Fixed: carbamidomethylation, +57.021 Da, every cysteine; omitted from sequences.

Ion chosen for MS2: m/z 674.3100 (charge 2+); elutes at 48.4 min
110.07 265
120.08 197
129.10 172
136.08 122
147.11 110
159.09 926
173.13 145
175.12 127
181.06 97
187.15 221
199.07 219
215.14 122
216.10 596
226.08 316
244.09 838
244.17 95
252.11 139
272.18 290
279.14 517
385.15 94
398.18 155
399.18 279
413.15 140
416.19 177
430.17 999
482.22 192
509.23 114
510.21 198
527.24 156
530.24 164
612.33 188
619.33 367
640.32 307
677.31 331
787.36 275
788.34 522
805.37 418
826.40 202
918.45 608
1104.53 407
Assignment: NEWIQFNHPY, probability 0.99
Mods: none | Chemical formula: C64H82N16O17 | Monoisotopic mass: 1346.6044 Da | Error: +0.8 ppm | Explained intensity: 70% | Backbone bonds with an ion: 7 of 9 | Protein: Kelch domain-containing protein 2 (KLHDC2, Q9Y2U9) | Observed mass: 1346.605 Da
Annotation:
- 279.14: y2
- 416.19: y3
- 530.24: y4
- 677.31: y5
- 805.37: y6
- 918.45: y7
- 1104.53: y8
- 244.09: b2
- 430.17: b3
- 398.18: y3-H2O
- 788.34: y6-NH3
- 226.08: b2-H2O
- 413.15: b3-NH3
- 216.10: a2
- 252.11: internal NH
- 399.18: internal FNH
- 527.24: internal QFNH
- 110.07: imm. H
- 120.08: imm. F
- 136.08: imm. Y
- 159.09: imm. W

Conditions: The sample is from Homo sapiens. Acquired with HCD fragmentation.